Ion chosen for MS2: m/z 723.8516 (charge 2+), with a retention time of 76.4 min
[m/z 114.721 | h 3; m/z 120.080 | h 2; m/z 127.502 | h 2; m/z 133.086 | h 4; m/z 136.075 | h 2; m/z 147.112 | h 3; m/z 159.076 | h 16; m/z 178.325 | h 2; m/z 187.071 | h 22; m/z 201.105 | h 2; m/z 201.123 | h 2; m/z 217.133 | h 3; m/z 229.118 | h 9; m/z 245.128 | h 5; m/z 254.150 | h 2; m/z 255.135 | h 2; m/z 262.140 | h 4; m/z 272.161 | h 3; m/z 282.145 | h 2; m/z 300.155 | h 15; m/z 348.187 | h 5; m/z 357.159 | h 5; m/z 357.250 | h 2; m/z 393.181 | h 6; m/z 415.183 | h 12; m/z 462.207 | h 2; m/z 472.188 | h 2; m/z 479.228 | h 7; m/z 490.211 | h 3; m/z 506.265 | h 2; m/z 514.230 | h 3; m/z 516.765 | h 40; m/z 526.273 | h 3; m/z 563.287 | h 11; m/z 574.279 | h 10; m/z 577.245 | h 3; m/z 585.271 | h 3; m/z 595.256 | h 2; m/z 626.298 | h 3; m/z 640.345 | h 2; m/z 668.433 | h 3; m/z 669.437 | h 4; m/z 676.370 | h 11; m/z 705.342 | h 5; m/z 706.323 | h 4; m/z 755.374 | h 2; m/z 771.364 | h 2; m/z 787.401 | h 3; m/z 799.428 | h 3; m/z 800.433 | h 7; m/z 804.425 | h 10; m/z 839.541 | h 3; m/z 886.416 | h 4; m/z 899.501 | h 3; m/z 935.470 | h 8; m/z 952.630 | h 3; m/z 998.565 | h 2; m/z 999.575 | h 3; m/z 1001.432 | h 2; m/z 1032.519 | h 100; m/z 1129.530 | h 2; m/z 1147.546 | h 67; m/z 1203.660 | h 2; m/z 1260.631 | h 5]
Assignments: 147.112: y1 +K | 262.140: y2 +D | 393.181: y3 +M | 506.265: y4 +L | 563.287: y5 +G | 676.370: y6 +L | 804.425: y7 +Q | 935.470: y8 +M | 1032.519: y9 +P | 516.765: y9++ | 1147.546: y10 +D | 574.279: y10++ | 1260.631: y11 +I | 187.071: b2 +DA | 300.155: b3 +I | 415.183: b4 +D | 787.401: y7-NH3 | 1129.530: y10-H2O | 282.145: b3-H2O | 159.076: a2 | 272.161: a3 | 201.123: internal ID-CO | 229.118: internal ID | 357.159: internal PMQ | 472.188: internal DPMQ | 640.345: internal PMQLGL
Top candidate: DAIDPMQLGLMDK
Confidence: firm, 99%
Formula: C61H103N15O21S2; Monoisotopic mass: 1445.6894 Da; Precursor error: -0.5 ppm; Bonds covered: 11 of 12; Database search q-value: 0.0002; Taxon: Rhodotorula toruloides; Precursor neutral mass: 1445.689 Da

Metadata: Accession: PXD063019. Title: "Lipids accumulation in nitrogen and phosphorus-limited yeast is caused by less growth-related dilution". The study's record names Yarrowia lipolytica and Rhodotorula toruloides. Experimental condition: strain: IFO0880; material: cells; method: label-free data-dependent acquisition, Orbitrap Fusion Lumos. Protease: trypsin. MS/MS fragmentation: HCD.